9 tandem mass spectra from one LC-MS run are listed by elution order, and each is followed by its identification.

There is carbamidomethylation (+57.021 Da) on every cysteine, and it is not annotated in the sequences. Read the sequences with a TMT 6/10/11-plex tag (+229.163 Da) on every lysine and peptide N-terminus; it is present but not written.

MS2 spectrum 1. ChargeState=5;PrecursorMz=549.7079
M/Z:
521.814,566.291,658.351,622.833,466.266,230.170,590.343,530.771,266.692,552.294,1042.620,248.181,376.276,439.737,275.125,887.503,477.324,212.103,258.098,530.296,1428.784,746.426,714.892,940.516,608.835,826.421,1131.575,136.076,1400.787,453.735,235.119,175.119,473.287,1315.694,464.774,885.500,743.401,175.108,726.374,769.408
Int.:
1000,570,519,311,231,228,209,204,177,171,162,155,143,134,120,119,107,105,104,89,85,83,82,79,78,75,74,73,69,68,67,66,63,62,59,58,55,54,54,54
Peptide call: RDQNYPGAIAIHHPNVAEKR
Posterior probability: 0.99
Could also be: nothing close
Elemental formula: C115[13C]8H196N36[15N]2O33
Monoisotopic mass: 2743.5036 Da
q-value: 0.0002
Taxon: Achromobacter lyticus
Fragment assignments: 136.076 = imm. Y, 175.119 = y(1), 212.103 = internal-PN, 230.170 = whole tag, 235.119 = internal-HP, 266.692 = y(2)^2, 275.125 = internal-HH, 453.735 = b(5)^2, 464.774 = y(6)-NH3^2, 473.287 = y(6)^2, 521.814 = y(7)^2, 530.771 = b(7)^2, 566.291 = b(8)^2, 590.343 = y(8)^2, 622.833 = b(9)^2, 658.351 = b(10)^2, 714.892 = b(11)^2, 726.374 = b(4)-NH3, 743.401 = b(4), 1042.620 = y(7), 1131.575 = b(8), 1315.694 = b(10), 1400.787 = a(11), 1428.784 = b(11)

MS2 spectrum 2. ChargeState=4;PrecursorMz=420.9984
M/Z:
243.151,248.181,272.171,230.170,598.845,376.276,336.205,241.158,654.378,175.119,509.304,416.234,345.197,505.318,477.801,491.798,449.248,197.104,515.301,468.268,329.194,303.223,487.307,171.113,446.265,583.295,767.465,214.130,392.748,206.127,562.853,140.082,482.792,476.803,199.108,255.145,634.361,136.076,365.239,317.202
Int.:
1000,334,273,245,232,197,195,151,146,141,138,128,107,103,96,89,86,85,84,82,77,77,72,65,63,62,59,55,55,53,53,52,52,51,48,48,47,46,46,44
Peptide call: DAVRIPTVDGRPR
Posterior probability: 0.99
Could also be: nothing close
Elemental formula: C69[13C]4H126N23[15N]O21
Monoisotopic mass: 1679.9634 Da
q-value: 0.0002
Taxon: Homo sapiens
Fragment assignments: 171.113 = internal-AV, 175.119 = y(1), 199.108 = internal-PT, 206.127 = y(3)-NH3^2, 214.130 = internal-GR, 230.170 = whole tag, 243.151 = y(4)^2, 255.145 = y(2)-NH3, 272.171 = y(2), 317.202 = a(1), 336.205 = b(4)^2, 345.197 = b(1), 392.748 = b(5)^2, 416.234 = b(2), 446.265 = y(12)^3, 449.248 = y(8)^2, 468.268 = y(4)-NH3, 482.792 = b(7)-H2O^2, 487.307 = a(3), 491.798 = b(7)^2, 515.301 = b(3), 583.295 = y(5)-NH3, 598.845 = b(9)^2, 654.378 = b(4)-NH3, 767.465 = b(5)-NH3

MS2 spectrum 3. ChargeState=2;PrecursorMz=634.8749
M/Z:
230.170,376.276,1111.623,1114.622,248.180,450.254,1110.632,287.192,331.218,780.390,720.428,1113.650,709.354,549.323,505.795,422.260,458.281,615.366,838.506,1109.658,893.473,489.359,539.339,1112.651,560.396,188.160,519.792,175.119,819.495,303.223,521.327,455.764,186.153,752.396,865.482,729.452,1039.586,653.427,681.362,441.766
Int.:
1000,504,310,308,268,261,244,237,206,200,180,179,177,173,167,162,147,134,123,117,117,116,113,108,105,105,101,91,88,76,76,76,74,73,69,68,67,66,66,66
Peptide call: GYVCAIK
Posterior probability: 0.99
Could also be: nothing close
Elemental formula: C52[13C]8H99N11[15N]2O14S
Monoisotopic mass: 1267.7364 Da
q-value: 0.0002
Taxon: Homo sapiens
Fragment assignments: 230.170 = whole tag, 287.192 = b(1), 376.276 = y(1), 422.260 = a(2), 450.254 = b(2), 489.359 = y(2), 521.327 = a(3), 549.323 = b(3), 560.396 = y(3), 681.362 = a(4), 709.354 = b(4), 720.428 = y(4), 752.396 = a(5), 780.390 = b(5), 819.495 = y(5), 865.482 = a(6), 893.473 = b(6)

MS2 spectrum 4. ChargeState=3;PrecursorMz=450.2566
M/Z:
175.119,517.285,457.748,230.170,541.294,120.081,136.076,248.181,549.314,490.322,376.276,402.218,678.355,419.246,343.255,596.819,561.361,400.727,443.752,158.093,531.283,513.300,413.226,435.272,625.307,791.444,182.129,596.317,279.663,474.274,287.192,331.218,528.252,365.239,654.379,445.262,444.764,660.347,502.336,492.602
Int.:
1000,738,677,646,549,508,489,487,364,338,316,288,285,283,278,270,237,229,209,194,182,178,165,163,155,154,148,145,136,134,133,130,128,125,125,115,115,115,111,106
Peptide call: GDRLENFLR
Posterior probability: 0.99
Could also be: nothing close
Elemental formula: C56[13C]4H98N17[15N]O17
Monoisotopic mass: 1347.7462 Da
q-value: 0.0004
Taxon: Homo sapiens
Fragment assignments: 120.081 = imm. F, 158.093 = y(1)-NH3, 175.119 = y(1), 230.170 = whole tag, 279.663 = b(3)^2, 287.192 = b(1), 400.727 = b(5)^2, 402.218 = b(2), 435.272 = y(3), 457.748 = b(6)^2, 474.274 = y(7)^2, 531.283 = b(7)^2, 541.294 = b(3)-NH3, 549.314 = y(4), 654.379 = b(4)-NH3, 660.347 = y(5)-H2O, 678.355 = y(5), 791.444 = y(6)

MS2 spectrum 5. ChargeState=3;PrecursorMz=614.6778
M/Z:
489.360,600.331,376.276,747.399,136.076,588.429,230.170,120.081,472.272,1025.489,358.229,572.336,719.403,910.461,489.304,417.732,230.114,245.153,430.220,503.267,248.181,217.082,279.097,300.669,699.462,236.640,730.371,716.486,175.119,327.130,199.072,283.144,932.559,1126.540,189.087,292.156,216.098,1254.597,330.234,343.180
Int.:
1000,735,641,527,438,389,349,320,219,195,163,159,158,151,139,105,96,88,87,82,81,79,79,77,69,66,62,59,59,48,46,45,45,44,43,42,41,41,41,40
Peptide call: QNQFYDTQVIK
Posterior probability: 0.99
Could also be: nothing close
Elemental formula: C78[13C]8H134N18[15N]2O24
Monoisotopic mass: 1841.0089 Da
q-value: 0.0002
Taxon: Homo sapiens
Fragment assignments: 120.081 = imm. F, 136.076 = imm. Y, 189.087 = internal-DT-CO, 199.072 = internal-DT-H2O, 217.082 = internal-DT, 230.114 = internal-TQ, 230.170 = whole tag, 279.097 = internal-YD, 330.234 = a(1), 358.229 = b(1), 376.276 = y(1), 472.272 = b(2), 489.360 = y(2), 572.336 = a(3), 588.429 = y(3), 600.331 = b(3), 699.462 = y(4)-NH3, 716.486 = y(4), 719.403 = a(4), 730.371 = b(4)-NH3, 747.399 = b(4), 910.461 = b(5), 932.559 = y(6), 1025.489 = b(6), 1126.540 = b(7), 1254.597 = b(8)

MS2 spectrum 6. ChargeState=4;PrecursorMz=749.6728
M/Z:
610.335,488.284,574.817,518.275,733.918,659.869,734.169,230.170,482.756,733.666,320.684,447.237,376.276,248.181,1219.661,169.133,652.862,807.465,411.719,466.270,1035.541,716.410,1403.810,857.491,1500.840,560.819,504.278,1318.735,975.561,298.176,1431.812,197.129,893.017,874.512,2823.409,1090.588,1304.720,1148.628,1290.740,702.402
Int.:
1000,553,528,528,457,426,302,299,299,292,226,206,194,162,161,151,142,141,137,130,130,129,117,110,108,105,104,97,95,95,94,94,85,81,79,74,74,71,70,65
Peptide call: NSGM(+15.99)PPGAAAIAVLPVTLDTPMNRK
Posterior probability: 0.90
Could also be: nothing close
Elemental formula: C125[13C]8H225N33[15N]2O38S2
Monoisotopic mass: 2994.6400 Da
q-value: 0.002
Taxon: Homo sapiens
Fragment assignments: 230.170 = whole tag, 298.176 = internal-PVT, 376.276 = y(1), 488.284 = y(6)^2, 652.862 = y(9)^2, 702.402 = y(10)^2, 733.666 = prec-CH4SO^4, 733.918 = prec-CH4SO^4 M+1, 734.169 = prec-CH4SO^4 M+2, 807.465 = y(12)^2, 857.491 = y(5)-NH3, 874.512 = y(5), 975.561 = y(6), 1035.541 = b(10)-CH4SO, 1090.588 = y(7), 1148.628 = b(11)-CH4SO, 1219.661 = b(12)-CH4SO, 1304.720 = y(9), 1318.735 = b(13)-CH4SO, 1431.812 = b(14)-CH4SO, 1500.840 = y(11)

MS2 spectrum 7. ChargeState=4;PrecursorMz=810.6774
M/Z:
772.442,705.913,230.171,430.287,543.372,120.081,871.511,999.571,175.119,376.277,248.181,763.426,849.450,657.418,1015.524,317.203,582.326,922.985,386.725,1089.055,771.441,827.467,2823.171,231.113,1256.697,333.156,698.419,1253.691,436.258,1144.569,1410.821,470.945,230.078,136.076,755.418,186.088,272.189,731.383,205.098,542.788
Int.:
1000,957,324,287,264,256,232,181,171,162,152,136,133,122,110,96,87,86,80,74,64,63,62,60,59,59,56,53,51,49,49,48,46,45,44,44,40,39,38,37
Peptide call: SLLNDVQFGQFGDDPKEEVM(+15.99)VLER
Posterior probability: 0.90
Could also be: nothing close
Elemental formula: C137[13C]8H229N33[15N]2O46S
Monoisotopic mass: 3238.6586 Da
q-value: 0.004
Taxon: Homo sapiens
Fragment assignments: 120.081 = imm. F, 175.119 = y(1), 186.088 = internal-GQ, 205.098 = internal-FG, 230.078 = internal-ND, 230.171 = whole tag, 317.203 = b(1), 333.156 = internal-QFG, 430.287 = b(2), 543.372 = b(3), 657.418 = b(4), 698.419 = y(6)-CH4SO, 755.418 = b(5)-NH3, 772.442 = b(5), 827.467 = y(7)-CH4SO, 871.511 = b(6), 999.571 = b(7), 1410.821 = y(10)-CH4SO

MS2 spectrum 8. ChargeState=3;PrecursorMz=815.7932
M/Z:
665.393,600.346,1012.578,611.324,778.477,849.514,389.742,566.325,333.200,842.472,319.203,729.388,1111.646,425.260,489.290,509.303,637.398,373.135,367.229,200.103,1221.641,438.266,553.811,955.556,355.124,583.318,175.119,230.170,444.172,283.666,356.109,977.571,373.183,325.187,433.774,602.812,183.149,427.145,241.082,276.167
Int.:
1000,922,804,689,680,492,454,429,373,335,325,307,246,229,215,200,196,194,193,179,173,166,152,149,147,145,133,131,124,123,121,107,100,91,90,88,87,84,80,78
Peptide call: HAAGVLAQEDLVGLLEPINTR
Posterior probability: 0.99
Could also be: nothing close
Elemental formula: C105[13C]4H182N29[15N]O33
Monoisotopic mass: 2444.3590 Da
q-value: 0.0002
Taxon: Homo sapiens
Fragment assignments: 175.119 = y(1), 200.103 = internal-AQ, 230.170 = whole tag, 276.167 = y(2), 283.666 = b(4)^2, 325.187 = internal-PIN, 333.200 = b(5)^2, 355.124 = internal-QED-H2O, 367.229 = b(1), 373.135 = internal-QED, 373.183 = y(3)-NH3, 389.742 = b(6)^2, 425.260 = b(7)^2, 438.266 = b(2), 444.172 = internal-AQED, 489.290 = b(8)^2, 509.303 = b(3), 553.811 = b(9)^2, 566.325 = b(4), 583.318 = y(5)-NH3, 600.346 = y(5), 602.812 = b(10)-NH3^2, 611.324 = b(10)^2, 637.398 = a(5), 665.393 = b(5), 729.388 = y(6), 778.477 = b(6), 842.472 = y(7), 849.514 = b(7), 955.556 = y(8), 977.571 = b(8), 1012.578 = y(9), 1111.646 = y(10), 1221.641 = b(10)

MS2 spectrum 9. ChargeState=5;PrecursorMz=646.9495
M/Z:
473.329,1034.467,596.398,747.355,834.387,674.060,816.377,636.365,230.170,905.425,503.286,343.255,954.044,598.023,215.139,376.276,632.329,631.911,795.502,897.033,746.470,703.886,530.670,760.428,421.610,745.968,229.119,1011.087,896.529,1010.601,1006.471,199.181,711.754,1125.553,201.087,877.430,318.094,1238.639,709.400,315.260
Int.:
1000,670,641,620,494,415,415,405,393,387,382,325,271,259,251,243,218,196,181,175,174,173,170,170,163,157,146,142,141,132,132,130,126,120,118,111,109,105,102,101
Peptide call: ICEDSAEILDSDVLDRPLNIM(+15.99)IPK
Posterior probability: 0.90
Could also be: nothing close
Elemental formula: C134[13C]8H238N32[15N]2O46S2
Monoisotopic mass: 3229.6980 Da
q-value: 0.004
Taxon: Homo sapiens
Fragment assignments: 201.087 = internal-AE, 229.119 = internal-LD, 230.170 = whole tag, 315.260 = a(1), 318.094 = internal-DSD, 343.255 = b(1), 376.276 = y(1), 473.329 = y(2), 503.286 = b(2), 632.329 = b(3), 747.355 = b(4), 816.377 = b(5)-H2O, 834.387 = b(5), 877.430 = a(6), 905.425 = b(6), 1006.471 = a(7), 1034.467 = b(7)

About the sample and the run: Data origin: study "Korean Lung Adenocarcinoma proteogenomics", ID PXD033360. The origin of the sample is Homo sapiens. Recorded for this sample: material: lung tissue; clinical group: never-smoker lung adenocarcinoma without EGFR or ALK alteration; extract: tryptic peptides, high-pH reversed-phase fraction, global proteome; fraction: 17. The sample was digested using trypsin. Which instrument and fragmentation? Q Exactive and HCD.